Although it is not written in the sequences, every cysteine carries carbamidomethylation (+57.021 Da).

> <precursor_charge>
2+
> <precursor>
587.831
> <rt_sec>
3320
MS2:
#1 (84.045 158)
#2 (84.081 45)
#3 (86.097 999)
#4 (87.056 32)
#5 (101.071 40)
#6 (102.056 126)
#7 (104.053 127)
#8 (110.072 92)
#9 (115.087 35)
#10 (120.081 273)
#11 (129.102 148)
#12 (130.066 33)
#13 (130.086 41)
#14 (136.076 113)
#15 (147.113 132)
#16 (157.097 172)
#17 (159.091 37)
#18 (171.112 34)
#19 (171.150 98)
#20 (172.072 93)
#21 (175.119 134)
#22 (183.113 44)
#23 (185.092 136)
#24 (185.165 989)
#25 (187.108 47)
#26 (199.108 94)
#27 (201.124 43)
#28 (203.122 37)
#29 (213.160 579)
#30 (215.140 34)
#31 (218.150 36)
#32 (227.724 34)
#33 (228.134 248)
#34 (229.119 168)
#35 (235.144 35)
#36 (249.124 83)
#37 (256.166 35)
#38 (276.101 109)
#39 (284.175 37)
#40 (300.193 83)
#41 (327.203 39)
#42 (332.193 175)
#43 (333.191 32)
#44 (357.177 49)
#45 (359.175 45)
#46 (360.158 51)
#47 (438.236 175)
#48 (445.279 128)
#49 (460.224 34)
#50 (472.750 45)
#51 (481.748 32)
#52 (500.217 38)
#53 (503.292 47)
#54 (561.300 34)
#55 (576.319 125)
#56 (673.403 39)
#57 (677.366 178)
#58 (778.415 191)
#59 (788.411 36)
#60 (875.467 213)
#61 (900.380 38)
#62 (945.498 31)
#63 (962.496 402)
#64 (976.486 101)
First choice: LVSPTTMINAK
Confidence in the match: 99%
Elemental formula: C51H91N13O16S; Monoisotopic mass: 1173.6427 Da; Bond coverage: 9 of 10; Source protein: Peptidoglycan glycosyltransferase (Pden_0585, A1AZK3); Location: 328-338; Species: Paracoccus denitrificans; Observed mass: 1173.647 Da; Order not fixed by the main ion series: L1-V2
Annotated peaks:
y1 +K 147.11
y2 +A 218.15
y3 +N 332.19
y4 +I 445.28
y5 +M 576.32
y6 +T 677.37
y7 +T 778.42
y8 +P 875.47
y8++ 438.24
y9 +S 962.50
y9++ 481.75
b2 +LV 213.16
b3 +S 300.19
y1-H2O 129.10
y1-NH3 130.09
y2-NH3 201.12
y9-H2O++ 472.75
a2 185.17
internal-SP-CO 157.10
internal-PT-CO 171.11
internal-SP 185.09
internal-VS 187.11
internal-PT 199.11
internal-IN 228.13
internal-MIN 359.18
internal-TMIN 460.22
K-NH3 immonium 84.08
L/I immonium 86.10
N immonium 87.06
M immonium 104.05

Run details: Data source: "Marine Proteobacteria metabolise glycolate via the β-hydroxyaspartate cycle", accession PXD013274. Sample from Paracoccus denitrificans PD1222. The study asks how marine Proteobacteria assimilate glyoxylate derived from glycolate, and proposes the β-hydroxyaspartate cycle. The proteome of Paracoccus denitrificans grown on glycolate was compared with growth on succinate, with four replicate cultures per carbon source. The sample: strain: PD1222; material: cells; time: mid-exponential phase; extract: SDS lysate, tryptic peptides (SP3). Digest: trypsin. The experiment used Q Exactive as its mass spectrometer.